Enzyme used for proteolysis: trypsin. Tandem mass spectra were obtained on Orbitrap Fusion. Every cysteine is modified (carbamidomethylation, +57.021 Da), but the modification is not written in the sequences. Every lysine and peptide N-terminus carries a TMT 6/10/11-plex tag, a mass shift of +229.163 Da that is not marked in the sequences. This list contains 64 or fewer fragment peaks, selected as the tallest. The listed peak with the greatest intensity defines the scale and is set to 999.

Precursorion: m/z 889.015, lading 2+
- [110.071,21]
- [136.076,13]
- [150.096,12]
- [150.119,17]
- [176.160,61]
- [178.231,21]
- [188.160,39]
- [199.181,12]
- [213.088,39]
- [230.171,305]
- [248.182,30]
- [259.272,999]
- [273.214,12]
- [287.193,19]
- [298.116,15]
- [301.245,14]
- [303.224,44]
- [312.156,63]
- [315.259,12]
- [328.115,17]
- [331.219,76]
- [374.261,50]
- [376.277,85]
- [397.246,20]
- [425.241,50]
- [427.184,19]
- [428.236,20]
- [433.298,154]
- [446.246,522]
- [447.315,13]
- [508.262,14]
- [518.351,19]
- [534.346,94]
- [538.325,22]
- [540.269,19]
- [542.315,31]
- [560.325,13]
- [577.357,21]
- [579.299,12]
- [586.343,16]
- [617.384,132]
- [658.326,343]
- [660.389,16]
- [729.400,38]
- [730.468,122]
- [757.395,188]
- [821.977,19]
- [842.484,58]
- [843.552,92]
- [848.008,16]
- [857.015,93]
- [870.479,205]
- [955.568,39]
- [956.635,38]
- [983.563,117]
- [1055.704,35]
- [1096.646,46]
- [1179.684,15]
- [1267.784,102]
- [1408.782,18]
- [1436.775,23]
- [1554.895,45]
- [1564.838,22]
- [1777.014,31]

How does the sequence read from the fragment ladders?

At charge 2+, a precursor m/z of 889.015 gives a neutral mass of 1776.015 Da.

y-ion ladder, read starting at the C-terminus, from H2O plus a proton (19.018):
y1 376.277: +357.259 = K(+229.16)
y2 433.298: +57.021 = G
y3 534.346: +101.048 = T
Last y -> MH+ (whole peptide): 1242.68 = a gap of unknown composition

b series, reading in from the N-terminus, initial value a proton (1.007):
b1 331.219: +330.212 = T with the terminal +229.16
b2 446.246: +115.027 = D
b4 658.326: +212.080 = a gap consistent with D + P
b5 757.395: +99.069 = V
b6 870.479: +113.084 = L/I
b7 983.563: +113.084 = L/I
b8 1096.646: +113.083 = L/I

Between the cleavages of b 1096.646 and y 534.346, by the precursor mass: 147.04 = M(+15.99)

So far the sequence reads TD[212.080]VLLLM(ox)TGK, with masses in place of the unread parts. L = Leu or Ile.

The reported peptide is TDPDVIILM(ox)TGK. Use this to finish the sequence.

PD weighs 212.080, for the gap of 212.080.
Total: 1776.011 Da calculated, 1776.015 Da from the precursor.

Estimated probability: 99%
Fragment annotation: 230.171 = whole tag; 303.224 = a1; 312.156 = PDV internal; 328.115 = DPD internal; 331.219 = b1; 376.277 = y1; 425.241 = PDVI internal; 427.184 = DPDV internal; 428.236 = b2-H2O; 433.298 = y2; 446.246 = b2; 534.346 = y3; 538.325 = PDVII internal; 617.384 = y4-CH4SO; 658.326 = b4; 729.400 = a5; 730.468 = y5-CH4SO; 757.395 = b5; 842.484 = a6; 843.552 = y6-CH4SO; 857.015 = precursor-CH4SO^2+; 870.479 = b6; 955.568 = a7; 956.635 = y7-CH4SO; 983.563 = b7; 1055.704 = y8-CH4SO; 1096.646 = b8; 1179.684 = b9-CH4SO; 1267.784 = y10-CH4SO; 1777.014 = precursor